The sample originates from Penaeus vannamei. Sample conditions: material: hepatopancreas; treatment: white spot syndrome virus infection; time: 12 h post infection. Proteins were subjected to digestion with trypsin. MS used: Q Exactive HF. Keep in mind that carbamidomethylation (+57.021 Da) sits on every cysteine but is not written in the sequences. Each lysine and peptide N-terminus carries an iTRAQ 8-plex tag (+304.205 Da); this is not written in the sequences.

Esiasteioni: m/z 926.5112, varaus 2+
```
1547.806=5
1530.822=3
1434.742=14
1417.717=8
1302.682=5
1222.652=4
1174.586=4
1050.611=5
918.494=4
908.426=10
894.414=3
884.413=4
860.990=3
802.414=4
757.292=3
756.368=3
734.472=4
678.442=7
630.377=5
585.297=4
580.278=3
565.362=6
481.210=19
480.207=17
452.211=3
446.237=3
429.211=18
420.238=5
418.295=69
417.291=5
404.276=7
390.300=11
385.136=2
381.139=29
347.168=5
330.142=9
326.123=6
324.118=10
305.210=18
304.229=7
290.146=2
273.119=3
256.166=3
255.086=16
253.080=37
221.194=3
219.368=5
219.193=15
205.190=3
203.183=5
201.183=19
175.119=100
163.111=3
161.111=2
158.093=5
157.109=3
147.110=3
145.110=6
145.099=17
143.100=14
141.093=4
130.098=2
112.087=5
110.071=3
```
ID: LPDGDLGSDIKN
Confidence: 0.55
Runners-up: none
Peak labels: 305.210 is intact tag, 385.136 is PDGD internal, 390.300 is a1, 418.295 is b1, 565.362 is y2, 630.377 is b3, 678.442 is y3, 802.414 is b5, 1050.611 is y7, 1174.586 is b9, 1222.652 is y9, 1417.717 is y11-NH3, 1434.742 is y11